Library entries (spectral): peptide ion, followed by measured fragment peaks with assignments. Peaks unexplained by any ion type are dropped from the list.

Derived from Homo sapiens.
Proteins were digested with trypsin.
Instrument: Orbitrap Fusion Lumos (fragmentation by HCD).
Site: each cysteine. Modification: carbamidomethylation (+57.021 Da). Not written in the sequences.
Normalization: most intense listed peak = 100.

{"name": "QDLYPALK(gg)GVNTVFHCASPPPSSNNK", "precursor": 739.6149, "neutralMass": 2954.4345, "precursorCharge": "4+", "ms2": [[244.092, 18, "b2"], [357.175, 29, "b3"], [372.188, 13, "y7²⁺"], [399.234, 12, "int(K(gg)GV)"], [420.715, 53, "y8²⁺"], [502.230, 28, "b4-H2O"], [520.240, 15, "b4"], [646.315, 43, "y6"], [670.324, 15, "b6-H2O"], [721.828, 18, "y13²⁺"], [735.367, 10, "precursor-NH3⁴⁺"], [743.367, 53, "y7"], [783.399, 12, "b7-H2O"], [801.421, 10, "b7"], [812.742, 90, "y22³⁺"], [821.883, 14, "y15²⁺"], [822.409, 11, "y8-H2O"], [840.420, 100, "y8"], [867.094, 14, "y23³⁺"], [867.434, 26, "y23³⁺+i"], [878.908, 29, "y16²⁺"], [879.412, 40, "y16²⁺+i"], [927.453, 26, "y9"], [928.444, 17, "y17²⁺"], [956.953, 55, "y18²⁺"], [998.494, 11, "y10"], [1078.028, 12, "y19²⁺"], [1078.521, 24, "y19²⁺+i"], [1158.527, 18, "y11"]]}
ID confidence: 99%

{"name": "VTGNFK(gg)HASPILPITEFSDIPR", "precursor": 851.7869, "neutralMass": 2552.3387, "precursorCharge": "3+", "ms2": [[173.128, 4, "a2"], [183.149, 19, "int(PI-CO)"], [201.123, 8, "b2"], [211.143, 12, "int(PI)"], [272.173, 8, "y2"], [385.257, 6, "y3"], [578.809, 6, "y10-H2O²⁺"], [587.317, 10, "y5"], [587.811, 24, "y10²⁺"], [633.838, 6, "b11²⁺"], [690.376, 12, "b12²⁺"], [734.387, 14, "y6"], [863.428, 14, "y7"], [964.474, 47, "y8"], [1056.527, 14, "b9"], [1077.561, 13, "y9"], [1174.610, 100, "y10"], [1266.650, 12, "b11"], [1287.690, 10, "y11"], [1379.744, 36, "b12"]]}
ID confidence: 99%